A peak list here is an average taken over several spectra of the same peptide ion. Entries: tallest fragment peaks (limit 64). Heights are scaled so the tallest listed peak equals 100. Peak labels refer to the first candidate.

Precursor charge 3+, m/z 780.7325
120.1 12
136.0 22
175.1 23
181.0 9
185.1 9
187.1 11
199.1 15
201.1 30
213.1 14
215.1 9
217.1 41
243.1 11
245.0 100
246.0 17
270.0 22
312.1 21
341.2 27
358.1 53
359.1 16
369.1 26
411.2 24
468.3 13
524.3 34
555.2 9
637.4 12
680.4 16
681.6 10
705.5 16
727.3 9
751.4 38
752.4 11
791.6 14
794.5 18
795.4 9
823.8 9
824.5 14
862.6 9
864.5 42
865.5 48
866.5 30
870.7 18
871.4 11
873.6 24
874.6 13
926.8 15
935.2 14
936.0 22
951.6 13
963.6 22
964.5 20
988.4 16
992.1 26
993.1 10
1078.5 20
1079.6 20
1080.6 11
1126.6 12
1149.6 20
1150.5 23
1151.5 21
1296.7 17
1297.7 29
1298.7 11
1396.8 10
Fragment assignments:
175.1 → y1
411.2 → y3
524.3 → y4
680.4 → y6
794.5 → y7
865.5 → y8
964.5 → y9
1079.6 → y10
1150.5 → y11
1297.7 → y12
1396.8 → y13
871.4 → y17 2+
992.1 → y19 2+
245.0 → b2
358.1 → b3
217.1 → a2
120.1 → imm. F
359.1 → b3 iso1
795.4 → y7 iso1
866.5 → y8 iso1
1080.6 → y10 iso1
1298.7 → y12 iso1
First choice: DELLESAGEVFAN(deam)VANGVLHVR [0.80] or DELLESAGEVFANVAN(deam)GVLHVR [0.20]

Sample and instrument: Sample origin: Zea mays. Precursors were fragmented using HCD. MS2 resolution: low (0.5 m/z tolerance).